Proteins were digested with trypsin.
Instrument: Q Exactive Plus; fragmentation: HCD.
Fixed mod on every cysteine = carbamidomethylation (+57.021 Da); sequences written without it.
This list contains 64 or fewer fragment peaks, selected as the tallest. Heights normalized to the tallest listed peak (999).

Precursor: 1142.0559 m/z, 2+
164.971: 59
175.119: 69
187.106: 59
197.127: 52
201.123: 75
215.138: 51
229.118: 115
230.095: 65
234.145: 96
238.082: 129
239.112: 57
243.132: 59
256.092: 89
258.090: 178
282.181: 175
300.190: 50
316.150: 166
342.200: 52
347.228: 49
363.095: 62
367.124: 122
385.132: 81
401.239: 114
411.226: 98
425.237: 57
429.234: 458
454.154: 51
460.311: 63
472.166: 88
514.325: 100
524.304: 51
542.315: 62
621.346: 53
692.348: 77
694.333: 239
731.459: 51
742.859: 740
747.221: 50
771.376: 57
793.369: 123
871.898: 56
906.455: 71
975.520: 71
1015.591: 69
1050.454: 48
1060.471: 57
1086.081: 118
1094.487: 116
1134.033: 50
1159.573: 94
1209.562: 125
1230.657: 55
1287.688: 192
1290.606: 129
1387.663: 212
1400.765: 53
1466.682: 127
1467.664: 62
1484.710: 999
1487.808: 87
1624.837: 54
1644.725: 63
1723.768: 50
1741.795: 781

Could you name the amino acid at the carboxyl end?
Lysine, K.

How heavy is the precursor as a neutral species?
Neutral mass: 2282.097 Da; formula: (m/z − 1.00728) × 2.

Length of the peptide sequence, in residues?
21 residues long.

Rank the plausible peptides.
LSVEIPCPPPVSEADLSTDEK (prob. 99%)

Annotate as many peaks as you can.
y6 = 692.348; y10 = 1094.487; y12 = 1290.606; y13 = 1387.663; y13^2 = 694.333; y14 = 1484.710; y14^2 = 742.859; y15 = 1644.725; y16 = 1741.795; b2 = 201.123; b3 = 300.190; b4 = 429.234; b5 = 542.315; y14-18 = 1466.682; y16-18 = 1723.768; b3-18 = 282.181; b4-18 = 411.226; b5-18 = 524.304; a4 = 401.239; a5 = 514.325; SV internal = 187.106; PV internal = 197.127; EI-28 internal = 215.138; VE internal = 229.118; PC-28 internal = 230.095; EI internal = 243.132; PC internal = 258.090; SVE internal = 316.150; VEI internal = 342.200

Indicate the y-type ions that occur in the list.
y6, y10, y12, y13, y14, y15 and y16.

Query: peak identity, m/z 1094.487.
Ion y10 is the peak at m/z 1094.487: the last 10 residues (SEADLSTDEK), charge 1+.

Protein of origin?
Microtubule-associated protein 2 (Map2, P20357), residues 1175 to 1195.